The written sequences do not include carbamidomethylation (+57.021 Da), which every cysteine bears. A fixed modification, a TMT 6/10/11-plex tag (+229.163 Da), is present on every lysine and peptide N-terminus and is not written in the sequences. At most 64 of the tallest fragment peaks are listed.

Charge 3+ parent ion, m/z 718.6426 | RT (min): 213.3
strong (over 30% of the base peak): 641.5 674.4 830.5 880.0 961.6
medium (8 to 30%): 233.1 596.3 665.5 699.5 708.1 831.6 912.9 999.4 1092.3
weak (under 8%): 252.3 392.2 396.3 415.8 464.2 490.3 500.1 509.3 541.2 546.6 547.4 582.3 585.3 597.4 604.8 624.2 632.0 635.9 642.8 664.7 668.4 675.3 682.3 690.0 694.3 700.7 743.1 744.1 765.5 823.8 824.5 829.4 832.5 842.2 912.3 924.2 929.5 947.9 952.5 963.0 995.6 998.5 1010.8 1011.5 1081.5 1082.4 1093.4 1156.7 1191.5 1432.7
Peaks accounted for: 961.6 (b14++), 830.5 (b5+), 880.0 (b13++), 699.5 (b4+), 831.6 (b5+ iso1), 912.9 (b14-H3PO4++), 233.1 (y2+), 998.5 (b7+), 624.2 (y5+), 1432.7 (b11-H3PO4+), 541.2 (b8-H3PO4++), 509.3 (y4-H2O+), 952.5 (b14-H2O++), 1081.5 (b8-H3PO4+), 765.5 (b12-H3PO4++), 700.7 (b4+ iso1), 396.3 (y3+)
Hits:
* ILDQMPAT(ph)PSS(ph)PMYVD | moderate, 80%
* ILDQMPAT(ph)PS(ph)SPMYVD | very low, 5%
* another sequence or form | very low, 15%
Protein match: Dual specificity mitogen-activated protein kinase kinase 4 (Map2k4, P47809) | Position in protein: 382-397 | Protein's organism: Mus musculus | Observed mass: 2152.906 Da

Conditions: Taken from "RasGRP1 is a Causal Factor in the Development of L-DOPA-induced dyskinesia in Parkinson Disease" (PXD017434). Origin (species): Mus musculus. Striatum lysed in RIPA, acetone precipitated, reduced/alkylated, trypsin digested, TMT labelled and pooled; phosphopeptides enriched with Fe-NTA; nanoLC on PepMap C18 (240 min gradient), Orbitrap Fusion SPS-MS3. Experimental condition: material: striatum; treatment: L-DOPA; extract: phosphopeptide enrichment (Fe-NTA). Proteins were proteolysed with trypsin. For these measurements the instrument was Orbitrap Fusion and fragmentation was done by CID. MS2 resolution: low (0.5 m/z tolerance).